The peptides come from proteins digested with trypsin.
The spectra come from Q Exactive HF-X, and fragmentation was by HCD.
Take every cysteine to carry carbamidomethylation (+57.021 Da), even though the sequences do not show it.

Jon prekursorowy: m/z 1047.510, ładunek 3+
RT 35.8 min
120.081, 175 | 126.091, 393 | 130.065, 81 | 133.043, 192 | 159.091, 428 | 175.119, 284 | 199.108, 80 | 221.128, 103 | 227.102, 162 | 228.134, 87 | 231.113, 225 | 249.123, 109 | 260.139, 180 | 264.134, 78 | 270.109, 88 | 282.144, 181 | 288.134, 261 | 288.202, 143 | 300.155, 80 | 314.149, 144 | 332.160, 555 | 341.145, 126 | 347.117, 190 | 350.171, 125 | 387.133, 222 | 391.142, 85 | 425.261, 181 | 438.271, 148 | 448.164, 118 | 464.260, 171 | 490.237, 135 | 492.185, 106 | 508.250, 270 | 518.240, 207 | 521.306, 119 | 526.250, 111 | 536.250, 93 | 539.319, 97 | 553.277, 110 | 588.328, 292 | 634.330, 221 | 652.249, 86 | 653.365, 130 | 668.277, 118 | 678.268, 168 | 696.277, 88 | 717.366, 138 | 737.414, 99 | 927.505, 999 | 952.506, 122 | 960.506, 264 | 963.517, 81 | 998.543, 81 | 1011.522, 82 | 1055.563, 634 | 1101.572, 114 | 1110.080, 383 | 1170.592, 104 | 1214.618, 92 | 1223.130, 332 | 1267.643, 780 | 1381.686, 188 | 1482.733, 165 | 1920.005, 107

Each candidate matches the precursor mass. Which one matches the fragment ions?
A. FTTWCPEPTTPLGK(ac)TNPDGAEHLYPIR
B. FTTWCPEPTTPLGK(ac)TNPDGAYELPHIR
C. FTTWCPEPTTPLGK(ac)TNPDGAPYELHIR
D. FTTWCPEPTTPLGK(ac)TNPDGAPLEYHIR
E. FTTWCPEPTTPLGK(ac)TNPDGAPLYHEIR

D, peptide FTTWCPEPTTPLGK(ac)TNPDGAPLEYHIR. b and y ions matched in the spectrum: 19 for A, 20 for B, 20 for C, 22 for D and 20 for E.

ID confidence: confident, 99%
Assignments:
y7: 927.505
y11: 1267.643
y9: 1055.563
b3-H2O: 332.160
imm. W: 159.091
imm. K(ac)-NH3: 126.091
y20^2: 1110.080
y22^2: 1223.130
y4: 588.328
y1: 175.119
y17^2: 960.506
TW internal: 288.134
b2-H2O: 231.113
CPE internal: 387.133
y11^2: 634.330
b4-H2O: 518.240
imm. C(cam): 133.043
WC internal: 347.117
y12: 1381.686
PTT-H2O internal: 282.144
y3: 425.261
TW-CO internal: 260.139
imm. F: 120.081
y7^2: 464.260
b5-H2O: 678.268
y13: 1482.733
PE internal: 227.102
PLGK(ac) internal: 438.271
y2: 288.202
y5: 717.366
PLGK(ac)TN internal: 653.365
PDGA internal: 341.145
b3: 350.171
TWC internal: 448.164
y20-NH3^2: 1101.572
PEPTT internal: 526.250
b2: 249.123
y17: 1920.005
y10: 1170.592
a2: 221.128
PLGK(ac)T internal: 539.319
b4: 536.250
y22-NH3^2: 1214.618
b5: 696.277
PDG internal: 270.109
GK(ac) internal: 228.134
y8: 998.543
PT internal: 199.108
PTT internal: 300.155